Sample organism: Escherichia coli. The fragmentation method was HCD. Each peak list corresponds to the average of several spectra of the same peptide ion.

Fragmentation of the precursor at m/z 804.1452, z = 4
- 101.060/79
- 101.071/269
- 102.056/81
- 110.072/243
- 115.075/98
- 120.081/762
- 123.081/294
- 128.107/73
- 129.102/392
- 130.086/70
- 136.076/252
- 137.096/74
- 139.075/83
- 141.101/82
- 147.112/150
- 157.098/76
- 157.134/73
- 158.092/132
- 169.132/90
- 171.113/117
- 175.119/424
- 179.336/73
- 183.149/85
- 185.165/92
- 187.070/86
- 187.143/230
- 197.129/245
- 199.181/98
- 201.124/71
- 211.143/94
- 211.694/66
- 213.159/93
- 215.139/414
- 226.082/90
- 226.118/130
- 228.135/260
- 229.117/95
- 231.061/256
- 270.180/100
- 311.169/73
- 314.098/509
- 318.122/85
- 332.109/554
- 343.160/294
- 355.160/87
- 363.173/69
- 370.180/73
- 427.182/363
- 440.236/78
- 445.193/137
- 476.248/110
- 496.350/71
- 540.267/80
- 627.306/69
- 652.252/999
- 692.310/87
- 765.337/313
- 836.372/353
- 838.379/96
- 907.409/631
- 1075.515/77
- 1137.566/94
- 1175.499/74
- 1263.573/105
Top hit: DDTILVSIMHVNN[Deamidated]EIGVVQDIAAIGEMC[Carbamidomethyl]R (confidence 0.45); else DDTILVSIMHVN[Deamidated]NEIGVVQDIAAIGEMC[Carbamidomethyl]R (confidence 0.45)
Species: Escherichia coli
Fragment assignments, assuming the first:
| m/z | ion |
|---|---|
| 175.119 | y1 |
| 652.252 | y5 |
| 765.337 | y6 |
| 836.372 | y7 |
| 907.409 | y8 |
| 1263.573 | y11 |
| 231.061 | b2 |
| 332.109 | b3 |
| 445.193 | b4 |
| 158.092 | y1-NH3 |
| 318.122 | y2-NH3 |
| 314.098 | b3-H2O |
| 427.182 | b4-H2O |
| 540.267 | b5-H2O |
| 129.102 | int(GV-CO) |
| 157.098 | int(GV) |
| 171.113 | int(IG) |
| 185.165 | int(LV-CO) |
| 187.070 | int(GE) |
| 187.143 | int(TI-CO) |
| 197.129 | int(TI-H2O) |
| 201.124 | int(SI) |
| 213.159 | int(LV) |
| 215.139 | int(TI) |
| 228.135 | int(VQ) |
| 229.117 | int(DI) |
| 270.180 | int(IGV) |
| 343.160 | int(VQD) |
| 101.071 | immonium Q |
| 102.056 | immonium E |
| 110.072 | immonium H |